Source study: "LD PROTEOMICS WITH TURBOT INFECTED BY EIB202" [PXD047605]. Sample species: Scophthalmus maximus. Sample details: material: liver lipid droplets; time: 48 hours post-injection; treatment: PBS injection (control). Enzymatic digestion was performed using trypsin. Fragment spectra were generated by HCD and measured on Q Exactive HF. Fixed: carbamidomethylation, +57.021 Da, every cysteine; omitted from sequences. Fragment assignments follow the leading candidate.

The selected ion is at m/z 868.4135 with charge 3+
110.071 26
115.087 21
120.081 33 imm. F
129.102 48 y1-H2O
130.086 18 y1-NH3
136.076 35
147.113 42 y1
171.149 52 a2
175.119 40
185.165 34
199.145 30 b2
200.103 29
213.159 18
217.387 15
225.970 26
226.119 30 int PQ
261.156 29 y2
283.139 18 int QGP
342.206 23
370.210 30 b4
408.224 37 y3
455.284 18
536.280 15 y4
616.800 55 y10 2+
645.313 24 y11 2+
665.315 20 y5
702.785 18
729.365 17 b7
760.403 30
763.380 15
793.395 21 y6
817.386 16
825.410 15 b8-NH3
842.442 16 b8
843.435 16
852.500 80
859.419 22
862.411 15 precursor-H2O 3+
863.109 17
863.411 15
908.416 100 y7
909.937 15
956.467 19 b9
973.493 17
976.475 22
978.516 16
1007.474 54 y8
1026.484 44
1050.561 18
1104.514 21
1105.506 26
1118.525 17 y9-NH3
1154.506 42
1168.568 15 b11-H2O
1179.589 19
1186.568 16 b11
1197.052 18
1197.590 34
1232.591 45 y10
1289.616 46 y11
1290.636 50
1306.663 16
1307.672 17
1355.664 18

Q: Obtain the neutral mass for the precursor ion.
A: Using (m/z − 1.00728) × 3, the mass is 2602.219 Da.

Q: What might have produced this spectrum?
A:
1) VVGNPFDLNTEQGPQVDQEQFNK, very high, 99%